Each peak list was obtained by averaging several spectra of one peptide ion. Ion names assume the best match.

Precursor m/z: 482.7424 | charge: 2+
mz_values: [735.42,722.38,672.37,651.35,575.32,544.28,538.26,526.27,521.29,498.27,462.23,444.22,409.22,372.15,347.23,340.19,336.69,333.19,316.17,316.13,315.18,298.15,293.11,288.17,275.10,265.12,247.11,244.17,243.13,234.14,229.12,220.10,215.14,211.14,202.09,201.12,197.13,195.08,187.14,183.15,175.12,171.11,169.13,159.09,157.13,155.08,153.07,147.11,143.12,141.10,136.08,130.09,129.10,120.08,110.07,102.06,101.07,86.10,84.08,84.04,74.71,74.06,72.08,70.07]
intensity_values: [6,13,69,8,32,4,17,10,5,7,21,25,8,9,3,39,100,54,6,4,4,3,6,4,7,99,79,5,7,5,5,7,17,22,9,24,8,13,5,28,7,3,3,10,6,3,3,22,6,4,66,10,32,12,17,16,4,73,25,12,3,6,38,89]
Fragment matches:
m/z 70.07: imm(P)
m/z 84.04: imm(E-H2O)
m/z 84.08: imm(K-NH3)
m/z 86.10: imm(L/I)
m/z 102.06: a1
m/z 129.10: y1-H2O
m/z 130.09: y1-NH3
m/z 136.08: imm(Y)
m/z 147.11: y1
m/z 159.09: imm(W)
m/z 183.15: int PL-CO
m/z 211.14: int PL
m/z 215.14: int LE-CO
m/z 243.13: int LE
m/z 265.12: a2
m/z 275.10: b2-H2O
m/z 293.11: b2
m/z 315.18: y2-H2O
m/z 316.13: int EW
m/z 316.17: y2-NH3
m/z 333.19: y2
m/z 336.69: y5(2+)
m/z 340.19: int PLE
m/z 372.15: b3-H2O
m/z 409.22: y6-H2O(2+)
m/z 444.22: y3-H2O
m/z 462.23: y3
m/z 526.27: int PLEW
m/z 575.32: y4
m/z 672.37: y5
Ranking:
1. EYPLEWK (confident, 99%)
Share of listed intensity explained: 73%
Bond coverage: 5 of 6
Source protein: UDP-galactopyranose mutase (glf, P37747)
Position in protein: 298-304
Taxon: Escherichia coli

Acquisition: Sample source (organism): Escherichia coli. Tandem mass spectra were obtained by HCD.